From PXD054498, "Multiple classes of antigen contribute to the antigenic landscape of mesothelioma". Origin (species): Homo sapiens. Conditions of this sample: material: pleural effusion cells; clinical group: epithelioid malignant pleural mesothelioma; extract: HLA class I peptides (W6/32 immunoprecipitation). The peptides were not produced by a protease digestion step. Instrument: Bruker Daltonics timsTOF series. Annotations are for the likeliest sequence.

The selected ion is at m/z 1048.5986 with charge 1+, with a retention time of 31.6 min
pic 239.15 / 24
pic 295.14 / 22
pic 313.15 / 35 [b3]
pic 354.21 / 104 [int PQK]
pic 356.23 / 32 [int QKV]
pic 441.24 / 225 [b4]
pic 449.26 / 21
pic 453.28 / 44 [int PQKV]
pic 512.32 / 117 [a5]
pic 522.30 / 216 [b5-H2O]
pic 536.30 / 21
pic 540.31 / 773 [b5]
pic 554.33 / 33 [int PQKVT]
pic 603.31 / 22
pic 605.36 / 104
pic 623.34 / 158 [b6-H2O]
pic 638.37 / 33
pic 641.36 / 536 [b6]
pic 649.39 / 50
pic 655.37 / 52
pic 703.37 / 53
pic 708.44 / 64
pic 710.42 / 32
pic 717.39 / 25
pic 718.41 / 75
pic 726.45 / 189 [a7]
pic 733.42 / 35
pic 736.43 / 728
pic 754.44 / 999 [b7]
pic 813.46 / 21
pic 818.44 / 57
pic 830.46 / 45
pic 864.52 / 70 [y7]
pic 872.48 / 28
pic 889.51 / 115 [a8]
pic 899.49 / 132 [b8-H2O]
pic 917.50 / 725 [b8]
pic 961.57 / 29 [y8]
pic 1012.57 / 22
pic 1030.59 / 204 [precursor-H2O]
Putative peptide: SPQKVTLYL
Match confidence: 99%
From protein: Integrin beta-2 (ITGB2, P05107)
Position in protein: 99-107
Observed mass: 1047.591 Da
Order not shown by the fragments: none